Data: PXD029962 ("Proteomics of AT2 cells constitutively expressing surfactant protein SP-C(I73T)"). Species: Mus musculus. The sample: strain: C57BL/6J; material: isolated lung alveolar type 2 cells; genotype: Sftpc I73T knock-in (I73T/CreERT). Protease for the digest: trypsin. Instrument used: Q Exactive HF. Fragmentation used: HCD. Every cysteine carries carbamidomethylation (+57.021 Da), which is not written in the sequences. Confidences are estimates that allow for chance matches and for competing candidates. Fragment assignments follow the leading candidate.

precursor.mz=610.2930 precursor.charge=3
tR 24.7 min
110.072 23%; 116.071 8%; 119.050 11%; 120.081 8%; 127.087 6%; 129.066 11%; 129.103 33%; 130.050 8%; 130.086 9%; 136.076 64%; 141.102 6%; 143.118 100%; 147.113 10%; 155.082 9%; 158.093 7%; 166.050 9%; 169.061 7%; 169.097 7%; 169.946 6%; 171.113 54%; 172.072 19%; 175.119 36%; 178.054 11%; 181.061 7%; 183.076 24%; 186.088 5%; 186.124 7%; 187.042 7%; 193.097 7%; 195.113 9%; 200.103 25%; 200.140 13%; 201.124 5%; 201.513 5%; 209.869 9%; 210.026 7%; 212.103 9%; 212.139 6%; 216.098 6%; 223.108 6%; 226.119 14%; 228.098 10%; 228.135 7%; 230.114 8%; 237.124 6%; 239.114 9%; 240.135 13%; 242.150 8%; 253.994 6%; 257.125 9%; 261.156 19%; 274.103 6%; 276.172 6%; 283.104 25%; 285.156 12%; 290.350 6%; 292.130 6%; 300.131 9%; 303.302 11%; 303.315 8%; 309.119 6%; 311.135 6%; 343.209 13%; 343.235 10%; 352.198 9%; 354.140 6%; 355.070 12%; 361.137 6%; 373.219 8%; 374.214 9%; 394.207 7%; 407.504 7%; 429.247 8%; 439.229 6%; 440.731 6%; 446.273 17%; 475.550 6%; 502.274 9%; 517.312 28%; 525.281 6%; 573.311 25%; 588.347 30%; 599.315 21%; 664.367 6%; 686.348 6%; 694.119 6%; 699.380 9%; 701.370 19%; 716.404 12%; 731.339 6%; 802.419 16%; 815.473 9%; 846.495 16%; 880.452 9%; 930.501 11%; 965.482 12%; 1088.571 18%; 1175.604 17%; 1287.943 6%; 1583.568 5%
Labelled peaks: 129.066 is b2+, 136.076 is Imm-Y, 158.093 is y1-NH3+, 175.119 is y1+, 292.130 is b3+, 374.214 is y3+, 502.274 is y4+, 573.311 is y5+, 701.370 is y6+, 802.419 is y7+, 965.482 is y8+
Peptide matches: {"AGYSQGATQYTQAQQAR": "99%"}
PTMs: none
Chemical formula: C76H117N25O28
Calculated monoisotopic mass: 1827.8500 Da
Mass error: +3.9 ppm
Protein match: Zinc finger RNA-binding protein (Zfr, O88532)
Taxon: Mus musculus